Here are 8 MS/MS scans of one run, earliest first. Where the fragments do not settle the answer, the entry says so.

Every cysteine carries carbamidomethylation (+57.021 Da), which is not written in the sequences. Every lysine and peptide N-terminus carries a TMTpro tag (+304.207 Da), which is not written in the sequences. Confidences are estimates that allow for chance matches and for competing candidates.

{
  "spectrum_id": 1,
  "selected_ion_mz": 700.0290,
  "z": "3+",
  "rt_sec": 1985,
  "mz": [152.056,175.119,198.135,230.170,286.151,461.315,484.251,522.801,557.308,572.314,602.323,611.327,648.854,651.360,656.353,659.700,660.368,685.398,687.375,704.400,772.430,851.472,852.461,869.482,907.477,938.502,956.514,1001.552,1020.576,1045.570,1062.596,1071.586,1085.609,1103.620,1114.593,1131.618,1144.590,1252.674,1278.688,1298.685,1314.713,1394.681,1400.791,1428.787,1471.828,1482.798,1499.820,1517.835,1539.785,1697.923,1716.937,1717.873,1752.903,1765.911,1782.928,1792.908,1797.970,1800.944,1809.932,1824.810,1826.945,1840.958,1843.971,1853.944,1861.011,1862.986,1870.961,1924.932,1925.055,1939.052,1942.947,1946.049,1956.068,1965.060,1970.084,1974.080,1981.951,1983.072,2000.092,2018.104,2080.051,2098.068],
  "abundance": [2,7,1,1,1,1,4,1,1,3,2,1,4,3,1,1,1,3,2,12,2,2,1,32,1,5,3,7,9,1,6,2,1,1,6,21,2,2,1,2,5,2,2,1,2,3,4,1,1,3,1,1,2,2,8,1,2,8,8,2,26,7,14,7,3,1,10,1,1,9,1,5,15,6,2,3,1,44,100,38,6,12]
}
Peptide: RQDTTRS(+79.97)PSLAPTQR (good, 90%) or RQDT(+79.97)TRSPSLAPTQR (speculative, 5%)
The doubt is over which residue is modified.
Molecular formula: C77[13C]7H146N27[15N]2O31P | Protein match: Tensin-2 (Tns2, Q8CGB6) | Measured neutral mass: 2097.065 Da
Peak labels (first sequence):
y8	869.482
b7-H3PO4	1131.618
b3	704.400
p	2098.068
y1	175.119
b6	1062.596
y9-H3PO4	938.502
b11-H3PO4	1499.820
y12-H3PO4 2+	648.854
y4-NH3	484.251
y6	685.398
y5	572.314
b13-H3PO4	1697.923
y12	1394.681
b3-NH3	687.375
y8-H2O	851.472
y7	772.430
b1	461.315
y2-NH3	286.151
y14-H3PO4	1539.785
y8-NH3	852.461
b6-NH3	1045.570
b6-H2O 2+	522.801
b10-H3PO4	1428.787

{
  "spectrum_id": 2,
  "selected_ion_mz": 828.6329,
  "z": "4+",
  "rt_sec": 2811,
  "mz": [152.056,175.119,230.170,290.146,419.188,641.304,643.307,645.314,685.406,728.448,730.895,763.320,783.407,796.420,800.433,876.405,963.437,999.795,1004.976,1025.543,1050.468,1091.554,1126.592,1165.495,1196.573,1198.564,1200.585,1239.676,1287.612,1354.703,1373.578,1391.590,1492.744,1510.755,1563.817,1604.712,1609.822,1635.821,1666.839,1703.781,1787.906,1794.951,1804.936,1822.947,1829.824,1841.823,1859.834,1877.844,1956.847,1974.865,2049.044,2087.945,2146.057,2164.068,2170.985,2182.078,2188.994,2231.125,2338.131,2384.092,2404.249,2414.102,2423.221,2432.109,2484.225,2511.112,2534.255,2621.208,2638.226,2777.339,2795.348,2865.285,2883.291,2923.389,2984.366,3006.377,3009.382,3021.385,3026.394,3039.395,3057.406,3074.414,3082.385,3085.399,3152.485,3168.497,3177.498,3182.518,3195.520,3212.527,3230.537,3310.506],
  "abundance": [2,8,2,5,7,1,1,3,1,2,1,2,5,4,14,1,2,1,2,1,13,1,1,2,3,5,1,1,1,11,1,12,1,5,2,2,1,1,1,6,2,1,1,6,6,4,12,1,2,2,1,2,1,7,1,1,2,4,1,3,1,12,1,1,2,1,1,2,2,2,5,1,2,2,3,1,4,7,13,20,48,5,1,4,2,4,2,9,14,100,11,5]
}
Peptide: SHRDPQTLDSS(+79.97)VGRPEDSSLTQDEDR (tentative, 60%) or SHRDPQTLDS(+79.97)SVGRPEDSSLTQDEDR (speculative, 35%)
The doubt is over which residue is modified.
Protein match: Macrophage colony-stimulating factor 1 (Csf1, P07141) | Measured neutral mass: 3310.502 Da
Peak labels (first sequence):
b25-H3PO4	3039.395
b4	800.433
y9	1050.468
y22-H3PO4	2414.102
y12	1391.590
y17-H3PO4	1859.834
b9	1354.703
y1	175.119
y3	419.188
b17-H3PO4	2164.068
b14-H3PO4	1822.947
y15	1703.781
b23-H3PO4	2795.348
y2	290.146
b11-H3PO4	1510.755
b4-NH3	783.407
y10	1165.495
y14	1604.712
y6	763.320
y20-H3PO4	2188.994
y18-H3PO4	1974.865
y8	963.437
y19-H3PO4	2087.945
b13-H3PO4	1666.839
y7	876.405
b6	1025.543
b7	1126.592
b16-H3PO4	2049.044
b8	1239.676
y12-H2O	1373.578
b19-H3PO4	2338.131
b3	685.406
b12-H3PO4	1609.822

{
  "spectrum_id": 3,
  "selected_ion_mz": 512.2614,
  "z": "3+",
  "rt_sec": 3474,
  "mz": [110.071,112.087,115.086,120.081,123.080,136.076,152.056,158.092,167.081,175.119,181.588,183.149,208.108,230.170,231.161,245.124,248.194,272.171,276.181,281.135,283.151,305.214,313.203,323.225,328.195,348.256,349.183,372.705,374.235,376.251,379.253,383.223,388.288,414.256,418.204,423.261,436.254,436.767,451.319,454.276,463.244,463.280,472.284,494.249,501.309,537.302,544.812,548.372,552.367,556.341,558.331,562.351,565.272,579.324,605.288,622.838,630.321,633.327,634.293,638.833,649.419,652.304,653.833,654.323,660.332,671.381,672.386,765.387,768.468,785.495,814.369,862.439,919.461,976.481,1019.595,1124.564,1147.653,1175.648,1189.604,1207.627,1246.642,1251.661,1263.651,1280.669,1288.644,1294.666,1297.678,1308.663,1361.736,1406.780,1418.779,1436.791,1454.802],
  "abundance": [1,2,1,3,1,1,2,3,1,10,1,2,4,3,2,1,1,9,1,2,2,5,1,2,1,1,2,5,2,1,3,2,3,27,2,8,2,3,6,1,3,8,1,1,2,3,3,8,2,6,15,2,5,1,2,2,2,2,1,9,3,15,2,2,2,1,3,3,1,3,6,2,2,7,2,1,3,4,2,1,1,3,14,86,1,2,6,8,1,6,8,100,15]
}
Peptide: RGGPISFS(+79.97)SSR (firm, 98%)
Molecular formula: C56[13C]7H105N18[15N]2O22P | Protein match: Myosin-10 (Myh10, Q61879) | Measured neutral mass: 1533.762 Da
Peak labels:
b3-NH3	558.331
y6-H3PO4	652.304
y1	175.119
y10-H3PO4	976.481
intact tag	305.214
y5-H3PO4	565.272
b9-H3PO4	1175.648
y1-NH3	158.092
y7-H3PO4	765.387
b8-H3PO4 2+	544.812
imm(F)	120.081
b6 2+	436.767
b5	785.495
y8-H3PO4	862.439
y3	349.183
b1 2+	231.161
b7	1019.595
y9-H3PO4	919.461
y4-H3PO4	418.204
b2-NH3	501.309
imm(R-NH3)	112.087
b4-NH3 2+	328.195
b5-NH3	768.468
y2-NH3	245.124

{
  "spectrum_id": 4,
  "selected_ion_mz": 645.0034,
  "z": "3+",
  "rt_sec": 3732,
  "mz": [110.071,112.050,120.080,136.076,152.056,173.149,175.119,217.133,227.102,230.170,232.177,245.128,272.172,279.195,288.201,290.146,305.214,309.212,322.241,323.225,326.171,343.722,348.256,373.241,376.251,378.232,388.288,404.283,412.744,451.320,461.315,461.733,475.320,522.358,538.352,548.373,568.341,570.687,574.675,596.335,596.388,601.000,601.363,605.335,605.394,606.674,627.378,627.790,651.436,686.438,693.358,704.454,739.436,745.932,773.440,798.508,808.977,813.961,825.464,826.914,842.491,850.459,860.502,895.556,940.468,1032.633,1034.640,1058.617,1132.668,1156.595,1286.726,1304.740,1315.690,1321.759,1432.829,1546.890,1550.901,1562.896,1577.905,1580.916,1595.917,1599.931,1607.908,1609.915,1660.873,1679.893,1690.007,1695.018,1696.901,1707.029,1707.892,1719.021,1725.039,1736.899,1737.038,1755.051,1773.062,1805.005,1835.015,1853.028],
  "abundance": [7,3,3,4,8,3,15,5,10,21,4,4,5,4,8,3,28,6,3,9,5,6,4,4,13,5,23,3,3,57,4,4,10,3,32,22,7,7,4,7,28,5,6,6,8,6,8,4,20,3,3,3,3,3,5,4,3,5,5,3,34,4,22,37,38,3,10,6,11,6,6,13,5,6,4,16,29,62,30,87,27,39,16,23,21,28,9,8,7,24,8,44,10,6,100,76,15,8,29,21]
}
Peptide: RRS(+79.97)SS(+79.97)PFLSK (fair, 65%) or RRSS(+79.97)S(+79.97)PFLSK (speculative, 15%) or RRS(+79.97)S(+79.97)SPFLSK (speculative, 5%)
The doubt is over which residue is modified.
Protein match: Cyclin-dependent kinase 12 (Cdk12, Q14AX6) | Measured neutral mass: 1931.988 Da
Peak labels (first sequence):
y1	451.320
b5-H3PO4	940.468
y5	895.556
y2	538.352
intact tag	305.214
y3	651.436
b3-H3PO4 2+	343.722
b2 2+	309.212
b1	461.315
y4	798.508
b3-H3PO4	686.438
imm(F)	120.080

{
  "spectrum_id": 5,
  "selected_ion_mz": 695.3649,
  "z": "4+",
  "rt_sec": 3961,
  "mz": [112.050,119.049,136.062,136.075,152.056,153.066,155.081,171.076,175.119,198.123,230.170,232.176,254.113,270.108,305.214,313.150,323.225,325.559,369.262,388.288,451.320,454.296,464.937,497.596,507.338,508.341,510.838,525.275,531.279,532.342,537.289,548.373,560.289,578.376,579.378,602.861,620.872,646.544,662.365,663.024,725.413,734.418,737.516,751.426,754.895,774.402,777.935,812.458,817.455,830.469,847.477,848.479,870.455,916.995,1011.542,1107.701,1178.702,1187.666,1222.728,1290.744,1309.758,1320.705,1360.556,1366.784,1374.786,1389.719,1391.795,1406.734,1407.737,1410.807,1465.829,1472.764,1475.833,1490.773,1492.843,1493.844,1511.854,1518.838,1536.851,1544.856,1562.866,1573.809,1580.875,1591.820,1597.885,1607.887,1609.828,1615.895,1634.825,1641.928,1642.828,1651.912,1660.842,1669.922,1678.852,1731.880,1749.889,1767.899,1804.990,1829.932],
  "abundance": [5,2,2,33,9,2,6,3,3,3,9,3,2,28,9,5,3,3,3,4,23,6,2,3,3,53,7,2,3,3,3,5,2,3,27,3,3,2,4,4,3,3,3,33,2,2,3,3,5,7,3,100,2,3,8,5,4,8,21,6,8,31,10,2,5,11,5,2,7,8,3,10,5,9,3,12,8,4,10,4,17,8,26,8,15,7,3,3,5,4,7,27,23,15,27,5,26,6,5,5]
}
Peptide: KTS(+79.97)LSDSTTSAYPGDAGK (fair, 75%) or KT(+79.97)SLSDSTTSAYPGDAGK (speculative, 25%)
The doubt is over which residue is modified.
Protein match: Rab3 GTPase-activating protein catalytic subunit (Rab3gap1, Q80UJ7) | Measured neutral mass: 2777.430 Da
Peak labels (first sequence):
y6	848.479
y2	508.341
y5	751.426
imm(Y)	136.075
b6	1320.705
internal PGD	270.108
b10-H2O	1678.852
y3	579.378
b11-H2O	1749.889
y1	451.320
b6-H3PO4	1222.728
b11-H3PO4	1669.922
b7-H2O	1389.719
intact tag	305.214
b8-H2O	1490.773
b9-H3PO4	1511.854
b5-H2O	1187.666
y7	1011.542
b8-H3PO4	1410.807
b7-H3PO4	1309.758
b9-H2O	1591.820
b7	1407.737
b4-H3PO4 2+	510.838
y6-H2O	830.469
internal PG	155.081
b11	1767.899
b3-H3PO4 2+	454.296
b5-H3PO4	1107.701
b1	737.516
b1 2+	369.262
b12-H3PO4 2+	916.995
b9	1609.828
b8 2+	754.895

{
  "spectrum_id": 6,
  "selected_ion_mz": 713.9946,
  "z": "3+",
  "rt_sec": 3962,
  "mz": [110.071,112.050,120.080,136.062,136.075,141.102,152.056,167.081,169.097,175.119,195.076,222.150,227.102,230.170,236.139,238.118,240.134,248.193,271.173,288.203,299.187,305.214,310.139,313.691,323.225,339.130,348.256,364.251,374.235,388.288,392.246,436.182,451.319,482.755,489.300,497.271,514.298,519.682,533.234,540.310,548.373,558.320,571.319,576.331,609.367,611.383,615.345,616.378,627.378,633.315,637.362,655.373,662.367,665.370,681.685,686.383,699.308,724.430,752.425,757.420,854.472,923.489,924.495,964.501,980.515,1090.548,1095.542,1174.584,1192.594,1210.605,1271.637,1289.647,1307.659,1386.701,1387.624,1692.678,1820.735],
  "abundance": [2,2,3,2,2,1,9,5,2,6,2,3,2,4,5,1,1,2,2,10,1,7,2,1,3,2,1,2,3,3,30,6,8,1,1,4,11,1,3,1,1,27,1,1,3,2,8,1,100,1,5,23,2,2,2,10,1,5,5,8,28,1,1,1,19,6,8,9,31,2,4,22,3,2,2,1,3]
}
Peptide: SPS(+79.97)PPPDGS(+79.97)PAATPEIR (firm, 99%)
Molecular formula: C80[13C]7H141N21[15N]2O35P2 | Protein match: Myc box-dependent-interacting protein 1 (Bin1, O08539) | Measured neutral mass: 2138.962 Da
Peak labels:
y12-H3PO4	1192.594
b1	392.246
y8	854.472
b3-H3PO4	558.320
b4-H3PO4	655.373
y13-H3PO4	1289.647
y10-H3PO4	980.515
y4	514.298
y6	686.383
y2	288.203
y7	757.420
y11-H3PO4	1095.542
y5	615.345
intact tag	305.214
y1	175.119
b5-H3PO4	752.425
y4-NH3	497.271
internal PA	169.097
y13	1387.624
internal PPD	310.139
internal PE	227.102
y2-NH3	271.173
y14-H3PO4	1386.701
a1	364.251
b7-H3PO4	964.501
internal PA-CO	141.102
internal PAA	240.134
b2	489.300
y9-H3PO4	923.489

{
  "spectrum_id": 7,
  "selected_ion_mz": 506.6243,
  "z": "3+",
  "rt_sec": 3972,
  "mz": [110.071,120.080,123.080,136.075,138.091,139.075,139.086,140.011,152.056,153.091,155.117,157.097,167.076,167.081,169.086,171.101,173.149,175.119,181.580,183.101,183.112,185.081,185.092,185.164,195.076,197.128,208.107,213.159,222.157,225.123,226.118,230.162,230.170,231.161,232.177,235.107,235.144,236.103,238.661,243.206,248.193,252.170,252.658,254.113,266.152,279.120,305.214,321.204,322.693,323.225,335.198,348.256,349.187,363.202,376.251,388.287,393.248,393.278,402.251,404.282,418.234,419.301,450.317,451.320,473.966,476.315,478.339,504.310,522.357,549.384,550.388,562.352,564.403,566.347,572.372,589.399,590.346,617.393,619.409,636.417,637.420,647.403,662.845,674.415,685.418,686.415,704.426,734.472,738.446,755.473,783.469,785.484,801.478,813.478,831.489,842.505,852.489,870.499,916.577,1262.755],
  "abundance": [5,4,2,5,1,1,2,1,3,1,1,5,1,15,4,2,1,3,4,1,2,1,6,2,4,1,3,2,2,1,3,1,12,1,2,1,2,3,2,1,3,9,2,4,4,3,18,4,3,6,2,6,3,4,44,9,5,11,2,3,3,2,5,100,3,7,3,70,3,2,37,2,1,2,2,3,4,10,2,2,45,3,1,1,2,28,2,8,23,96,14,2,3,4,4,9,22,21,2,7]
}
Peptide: AQLS(+79.97)PSVK (firm, 99%)
Molecular formula: C52[13C]14H115N12[15N]4O21P | Protein match: Biorientation of chromosomes in cell division protein 1-like 1 (Bod1l, E9Q6J5) | Measured neutral mass: 1516.851 Da
Peak labels:
y1	451.320
b2	504.310
y3	637.420
b1	376.251
y2	550.388
b4-H3PO4	686.415
b6-H3PO4	870.499
intact tag	305.214
internal PS-H2O	167.081
b5-H3PO4	783.469
b3	617.393
y4	734.472
a2	476.315
a1	348.256
internal PS	185.092
internal PS-CO	157.097
p-H3PO4 3+	473.966
a3	589.399
y5-H3PO4 2+	402.251
y3-H2O	619.409
y6-H3PO4	916.577

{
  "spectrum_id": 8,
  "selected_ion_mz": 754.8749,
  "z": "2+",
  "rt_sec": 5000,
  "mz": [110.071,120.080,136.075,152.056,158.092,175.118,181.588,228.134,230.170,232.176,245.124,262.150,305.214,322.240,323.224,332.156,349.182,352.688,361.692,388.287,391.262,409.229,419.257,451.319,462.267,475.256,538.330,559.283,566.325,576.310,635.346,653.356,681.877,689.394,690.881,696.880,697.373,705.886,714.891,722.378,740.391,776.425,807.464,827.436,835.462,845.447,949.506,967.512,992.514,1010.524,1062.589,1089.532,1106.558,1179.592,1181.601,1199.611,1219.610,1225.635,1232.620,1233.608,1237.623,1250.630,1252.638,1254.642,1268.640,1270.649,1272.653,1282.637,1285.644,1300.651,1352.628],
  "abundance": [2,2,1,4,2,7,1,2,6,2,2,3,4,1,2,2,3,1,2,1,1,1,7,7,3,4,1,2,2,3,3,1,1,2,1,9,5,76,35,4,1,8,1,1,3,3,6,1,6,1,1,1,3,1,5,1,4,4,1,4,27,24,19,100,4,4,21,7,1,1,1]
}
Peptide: NFS(+79.97)SLNLSSR (fair, 70%) or NFSS(+79.97)LNLSSR (speculative, 30%)
The doubt is over which residue is modified.
Protein match: Mitogen-activated protein kinase kinase kinase 20 (Map3k20, Q9ESL4) | Measured neutral mass: 1507.735 Da
Peak labels (first sequence):
p-H3PO4 2+	705.886
y7	776.425
b1	419.257
y1	175.118
y9-H3PO4	992.514
b6-H3PO4	949.506
intact tag	305.214
b4-H3PO4	722.378
y2	262.150
b5-H3PO4	835.462
y8-H3PO4	845.447
y5	576.310
y4	462.267
b3-H3PO4	635.346
y3	349.182
y5-NH3	559.283
imm(F)	120.080
y6	689.394
y2-NH3	245.124
y1-NH3	158.092
b2	566.325
y3-NH3	332.156
a2	538.330
a1	391.262
b7-H3PO4	1062.589

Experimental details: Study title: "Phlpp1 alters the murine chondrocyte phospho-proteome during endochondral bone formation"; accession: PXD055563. The biological material was derived from Mus musculus. Sample conditions: material: chondrocytes; extract: phosphopeptide enriched (Fe-NTA); fraction: 02. The digesting enzyme was trypsin. MS instrument: Orbitrap Fusion Lumos.